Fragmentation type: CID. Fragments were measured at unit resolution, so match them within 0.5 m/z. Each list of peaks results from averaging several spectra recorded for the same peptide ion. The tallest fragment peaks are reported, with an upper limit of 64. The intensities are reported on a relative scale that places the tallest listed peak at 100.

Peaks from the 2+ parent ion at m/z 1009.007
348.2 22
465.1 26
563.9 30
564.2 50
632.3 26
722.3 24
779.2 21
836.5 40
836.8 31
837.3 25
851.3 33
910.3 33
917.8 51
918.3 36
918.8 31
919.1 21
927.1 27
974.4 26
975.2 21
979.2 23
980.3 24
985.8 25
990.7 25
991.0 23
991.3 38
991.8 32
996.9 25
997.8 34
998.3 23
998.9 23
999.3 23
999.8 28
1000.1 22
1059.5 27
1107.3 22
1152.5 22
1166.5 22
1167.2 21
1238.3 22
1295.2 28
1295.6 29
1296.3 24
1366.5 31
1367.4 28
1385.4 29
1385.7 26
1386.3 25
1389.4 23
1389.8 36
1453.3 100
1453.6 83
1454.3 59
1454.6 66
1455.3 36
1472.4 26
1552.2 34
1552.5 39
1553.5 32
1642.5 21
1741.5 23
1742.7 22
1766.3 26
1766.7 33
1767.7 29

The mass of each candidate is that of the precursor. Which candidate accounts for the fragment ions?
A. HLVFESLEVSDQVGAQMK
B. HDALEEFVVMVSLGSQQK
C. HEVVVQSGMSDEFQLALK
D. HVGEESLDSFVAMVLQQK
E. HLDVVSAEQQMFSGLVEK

The answer is E.

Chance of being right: 99%
Peak labels: 1453.3 y13, 564.2 b5, 1552.5 y14, 910.3 y8, 1766.7 y16, 851.3 b8, 1553.5 y14 isotope, 1366.5 y12, 1385.4 b12, 1295.6 y11, 1767.7 y16 isotope, 999.8 parent-H2O^2, 1472.4 b13, 632.3 y6, 465.1 b4, 722.3 b7, 1741.5 b16, 979.2 b9, 1107.3 b10, 348.2 b3-H2O, 1742.7 b16 isotope, 1166.5 y10, 1238.3 b11, 779.2 y7, 1642.5 b15